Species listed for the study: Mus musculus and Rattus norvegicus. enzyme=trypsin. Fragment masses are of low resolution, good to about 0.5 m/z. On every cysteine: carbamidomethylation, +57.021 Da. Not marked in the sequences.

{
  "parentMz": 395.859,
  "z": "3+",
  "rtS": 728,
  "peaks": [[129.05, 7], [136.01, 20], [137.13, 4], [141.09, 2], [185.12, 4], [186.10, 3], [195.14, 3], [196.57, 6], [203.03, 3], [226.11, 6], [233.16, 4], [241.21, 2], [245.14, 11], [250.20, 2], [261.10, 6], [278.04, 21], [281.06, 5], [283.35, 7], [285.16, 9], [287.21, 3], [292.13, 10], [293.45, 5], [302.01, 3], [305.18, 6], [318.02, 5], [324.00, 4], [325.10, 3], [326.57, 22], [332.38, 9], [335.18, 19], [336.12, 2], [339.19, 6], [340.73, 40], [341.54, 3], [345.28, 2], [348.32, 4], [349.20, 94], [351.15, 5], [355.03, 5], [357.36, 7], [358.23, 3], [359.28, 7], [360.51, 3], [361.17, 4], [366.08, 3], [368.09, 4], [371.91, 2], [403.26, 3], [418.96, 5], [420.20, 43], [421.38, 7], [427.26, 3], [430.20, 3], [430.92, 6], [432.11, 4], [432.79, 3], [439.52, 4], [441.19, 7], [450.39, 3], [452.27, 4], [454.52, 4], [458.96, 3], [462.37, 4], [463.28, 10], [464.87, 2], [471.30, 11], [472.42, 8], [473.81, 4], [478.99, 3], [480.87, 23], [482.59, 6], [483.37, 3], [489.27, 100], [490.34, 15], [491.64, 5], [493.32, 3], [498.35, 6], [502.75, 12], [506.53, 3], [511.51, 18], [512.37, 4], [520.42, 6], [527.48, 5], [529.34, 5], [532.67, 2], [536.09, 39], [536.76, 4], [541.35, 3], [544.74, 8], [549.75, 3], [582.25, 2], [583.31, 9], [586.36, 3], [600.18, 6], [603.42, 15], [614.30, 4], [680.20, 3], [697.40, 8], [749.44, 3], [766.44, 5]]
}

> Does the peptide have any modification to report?
None.

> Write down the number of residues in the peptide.
It has 11 residues.

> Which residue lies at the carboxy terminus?
K, lysine.

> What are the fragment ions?
  305.18 y3 +TGK
  489.27 y5 +PS
  245.14 y5++
  603.42 y6 +N
  766.44 y7 +Y
  480.87 y9++ +GH
  226.11 b2 +PQ
  420.20 b4 +GH
  583.31 b5 +Y
  292.13 b5++
  697.40 b6 +N
  349.20 b6++
  471.30 y5-H2O
  511.51 b10-H2O++
  136.01 imm. Y
  421.38 b4 iso1
  490.34 y5 iso1

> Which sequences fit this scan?
PQGHYNPSTGK 99%

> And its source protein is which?
Complement C1q subcomponent subunit C (C1qc, Q02105, Mus musculus), residues 148 to 158 (not unique: other genes encoding it, 1).

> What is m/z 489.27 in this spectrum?
m/z 489.27 corresponds to y5, i.e. the last 5 residues (PSTGK), charge 1+.

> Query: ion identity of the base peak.
m/z 489.27 corresponds to y5, i.e. the last 5 residues (PSTGK), charge 1+.

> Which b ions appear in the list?
b2, b4, b5 and b6.